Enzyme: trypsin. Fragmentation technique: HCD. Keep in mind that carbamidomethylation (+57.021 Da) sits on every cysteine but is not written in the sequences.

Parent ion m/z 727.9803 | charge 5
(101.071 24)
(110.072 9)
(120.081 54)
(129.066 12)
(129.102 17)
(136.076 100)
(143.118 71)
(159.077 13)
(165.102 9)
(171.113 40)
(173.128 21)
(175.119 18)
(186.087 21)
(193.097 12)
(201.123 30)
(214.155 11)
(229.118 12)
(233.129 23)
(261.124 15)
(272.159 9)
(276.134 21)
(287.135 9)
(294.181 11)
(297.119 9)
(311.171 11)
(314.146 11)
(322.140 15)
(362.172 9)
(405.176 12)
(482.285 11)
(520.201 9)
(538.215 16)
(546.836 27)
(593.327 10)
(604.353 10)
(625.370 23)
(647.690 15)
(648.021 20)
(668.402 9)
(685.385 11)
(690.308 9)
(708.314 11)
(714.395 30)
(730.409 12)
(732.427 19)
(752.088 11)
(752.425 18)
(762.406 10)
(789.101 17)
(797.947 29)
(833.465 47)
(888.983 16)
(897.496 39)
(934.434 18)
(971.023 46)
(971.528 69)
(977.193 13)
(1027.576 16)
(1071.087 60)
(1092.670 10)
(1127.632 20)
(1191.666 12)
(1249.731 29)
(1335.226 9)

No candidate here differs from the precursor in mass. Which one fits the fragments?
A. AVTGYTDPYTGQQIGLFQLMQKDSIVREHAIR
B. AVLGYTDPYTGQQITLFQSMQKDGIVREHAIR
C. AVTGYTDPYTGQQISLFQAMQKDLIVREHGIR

C fits best. Looking at matched b and y ions, we get 9 for A, 2 for B and 22 for C.

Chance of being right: 0.99
Marked peaks:
136.076: Y immonium
143.118: a2
971.528: y16^2+i
1071.087: y18^2
120.081: F immonium
833.465: y14^2
971.023: y16^2
171.113: b2
897.496: y15^2
201.123: internal-VT
714.395: y18^3
797.947: y13^2
546.836: y9^2
101.071: Q immonium
233.129: internal-PY-28
276.134: internal-FQ
173.128: internal-VT-28
186.087: internal-GQ
648.021: y16^3+i
1127.632: y19^2
732.427: y12^2
752.425: y19^3+i
175.119: y1
1027.576: y17^2
888.983: y15-17^2
647.690: y16^3
261.124: internal-PY
322.140: internal-TGY
159.077: internal-TG
1191.666: y20^2
229.118: internal-DL
482.285: y4
311.171: b4-18
314.146: internal-GQQ
685.385: y17^3
708.314: b7
752.088: y19^3
1092.670: y9
604.353: y10^2
110.072: H immonium
690.308: b7-18
362.172: internal-PYT
668.402: y11^2
287.135: internal-TGQ
272.159: b3